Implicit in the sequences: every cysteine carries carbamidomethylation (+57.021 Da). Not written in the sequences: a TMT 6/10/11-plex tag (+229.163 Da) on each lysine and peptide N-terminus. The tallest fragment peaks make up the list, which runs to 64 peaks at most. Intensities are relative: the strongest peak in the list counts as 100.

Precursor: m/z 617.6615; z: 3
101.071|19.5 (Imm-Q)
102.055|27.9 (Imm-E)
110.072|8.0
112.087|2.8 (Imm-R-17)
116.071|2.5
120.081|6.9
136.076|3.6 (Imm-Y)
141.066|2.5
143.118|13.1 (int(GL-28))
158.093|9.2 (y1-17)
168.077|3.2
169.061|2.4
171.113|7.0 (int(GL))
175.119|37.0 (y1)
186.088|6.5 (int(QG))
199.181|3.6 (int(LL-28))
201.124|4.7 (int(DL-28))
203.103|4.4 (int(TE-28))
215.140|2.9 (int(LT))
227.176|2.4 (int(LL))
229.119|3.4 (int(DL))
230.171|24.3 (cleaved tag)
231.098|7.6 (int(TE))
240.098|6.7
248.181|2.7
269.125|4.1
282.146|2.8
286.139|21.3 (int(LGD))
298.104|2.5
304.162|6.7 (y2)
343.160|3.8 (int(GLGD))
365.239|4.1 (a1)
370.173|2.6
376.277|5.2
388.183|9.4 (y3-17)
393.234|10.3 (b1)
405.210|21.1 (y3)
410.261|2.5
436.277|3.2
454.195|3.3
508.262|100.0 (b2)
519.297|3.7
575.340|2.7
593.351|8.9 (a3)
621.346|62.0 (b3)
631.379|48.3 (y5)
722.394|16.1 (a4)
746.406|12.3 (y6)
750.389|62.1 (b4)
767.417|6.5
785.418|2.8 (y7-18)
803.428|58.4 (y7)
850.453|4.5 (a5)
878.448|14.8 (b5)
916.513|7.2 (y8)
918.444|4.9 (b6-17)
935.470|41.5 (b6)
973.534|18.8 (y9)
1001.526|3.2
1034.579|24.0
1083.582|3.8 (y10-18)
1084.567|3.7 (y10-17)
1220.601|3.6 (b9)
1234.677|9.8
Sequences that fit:
1. YDLEQGLGDLLTER (99%)
Precursor mass error: +0.1 ppm | Matched intensity: 87% | Taxon: Homo sapiens | Order taken from the database: none

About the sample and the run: The sample was sourced from Homo sapiens. Sample details: strain: iPSC line with NKX2-1 GFP and SFTPC tdTomato reporters; material: iPSC-derived alveolar epithelial type 2 cells; genotype: doxycycline-inducible KRAS G12D in AAVS1; extract: whole proteome; tmt mix: doxycycline vs vehicle. The protein sample was treated with trypsin for digestion. Spectra were acquired on Q Exactive HF-X. Charge deconvolution was applied to those fragments whose charge was readable.